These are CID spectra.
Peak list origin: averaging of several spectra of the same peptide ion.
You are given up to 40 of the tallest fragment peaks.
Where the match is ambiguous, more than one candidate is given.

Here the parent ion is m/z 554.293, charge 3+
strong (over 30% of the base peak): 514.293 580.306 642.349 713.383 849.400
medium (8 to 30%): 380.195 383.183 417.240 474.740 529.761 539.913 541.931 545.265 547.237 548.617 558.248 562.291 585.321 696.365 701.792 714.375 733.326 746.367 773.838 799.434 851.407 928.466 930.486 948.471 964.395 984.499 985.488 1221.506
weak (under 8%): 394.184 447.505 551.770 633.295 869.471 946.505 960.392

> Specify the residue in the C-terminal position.
That is arginine (R).

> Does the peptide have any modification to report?
Yes, specifically deamidation on N7.

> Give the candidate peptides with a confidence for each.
{"EHLSLPN(deam)GVAGAPLER": "almost certain, 99%"}

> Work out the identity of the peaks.
380.195 (b3) | 383.183 (int. LPN(deam)G) | 417.240 (y3) | 474.740 (b9^2) | 514.293 (y4) | 529.761 (b11-H2O^2) | 548.617 (prec-NH3^3) | 562.291 (b5-H2O) | 580.306 (b5) | 585.321 (y5) | 642.349 (y6) | 696.365 (y7-NH3) | 713.383 (y7) | 714.375 (y7 13C) | 849.400 (b8) | 869.471 (y9) | 948.471 (b9) | 984.499 (y10) | 985.488 (y10 13C)

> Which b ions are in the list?
b3, b5, b8 and b9.

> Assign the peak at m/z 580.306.
The peak at m/z 580.306 comes from b5, that is, the first 5 residues (EHLSL), charge 1+.